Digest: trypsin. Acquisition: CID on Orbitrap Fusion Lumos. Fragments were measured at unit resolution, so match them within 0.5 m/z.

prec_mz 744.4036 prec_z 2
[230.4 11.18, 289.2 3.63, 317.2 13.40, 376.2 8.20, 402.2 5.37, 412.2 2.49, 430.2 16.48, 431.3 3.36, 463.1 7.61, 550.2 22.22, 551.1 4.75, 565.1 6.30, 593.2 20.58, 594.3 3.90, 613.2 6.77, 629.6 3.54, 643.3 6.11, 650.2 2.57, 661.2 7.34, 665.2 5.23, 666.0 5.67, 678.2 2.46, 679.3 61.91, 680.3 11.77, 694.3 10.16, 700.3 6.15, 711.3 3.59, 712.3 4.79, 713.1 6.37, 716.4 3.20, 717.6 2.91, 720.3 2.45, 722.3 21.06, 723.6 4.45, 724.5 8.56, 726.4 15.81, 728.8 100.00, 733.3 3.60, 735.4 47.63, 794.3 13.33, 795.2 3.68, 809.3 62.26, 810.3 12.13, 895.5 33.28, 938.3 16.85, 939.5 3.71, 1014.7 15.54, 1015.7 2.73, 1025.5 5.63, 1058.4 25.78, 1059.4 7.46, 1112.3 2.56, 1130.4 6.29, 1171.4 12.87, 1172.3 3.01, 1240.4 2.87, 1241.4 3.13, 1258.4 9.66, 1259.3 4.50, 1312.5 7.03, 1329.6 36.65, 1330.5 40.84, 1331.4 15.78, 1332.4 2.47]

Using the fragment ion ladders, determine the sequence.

The precursor's neutral mass is 1486.793 Da, given m/z 744.4036 and charge 2+.

With water plus a proton (19.018) as the starting point, the y ladder from the C-terminus reads:
y1 376.2: +357.2 = K(+229.16)
y2 463.1: +86.9 = S
y3 550.2: +87.1 = S
y4 679.3: +129.1 = E
y5 794.3: +115.0 = D
y6 895.5: +101.2 = T
y7 1058.4: +162.9 = Y
y8 1171.4: +113.0 = L/I
From the end of the y ladder to the whole peptide (MH+): 316.4 = S with the terminal +229.16

Stepping through the b ions from the N-terminus, beginning from a proton (1.007):
b1 317.2: +316.2 = S with the terminal +229.16
b2 430.2: +113.0 = L/I
b3 593.2: +163.0 = Y
b4 694.3: +101.1 = T
b5 809.3: +115.0 = D
b6 938.3: +129.0 = E
b7 1025.5: +87.2 = S
b8 1112.3: +86.8 = S
Gap between the last b ion and the whole peptide (MH+, less water): 357.5 = K(+229.16)

(tmt)-SLYTDESSK(tmt), calculated mass 1486.792 Da, is the peptide that was matched. The mass differences alone cannot distinguish L from I.

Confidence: near certain, 99%
Peak labels:
* 289.2 = a1
* 317.2 = b1
* 376.2 = y1
* 402.2 = a2
* 412.2 = b2-H2O
* 430.2 = b2
* 431.3 = b2 M+1
* 463.1 = y2
* 550.2 = y3
* 551.1 = y3 M+1
* 593.2 = b3
* 594.3 = b3 M+1
* 661.2 = y4-H2O
* 679.3 = y4
* 680.3 = y4 M+1
* 694.3 = b4
* 735.4 = p-H2O++
* 794.3 = y5
* 795.2 = y5 M+1
* 809.3 = b5
* 810.3 = b5 M+1
* 895.5 = y6
* 938.3 = b6
* 939.5 = b6 M+1
* 1025.5 = b7
* 1058.4 = y7
* 1059.4 = y7 M+1
* 1112.3 = b8
* 1171.4 = y8
* 1172.3 = y8 M+1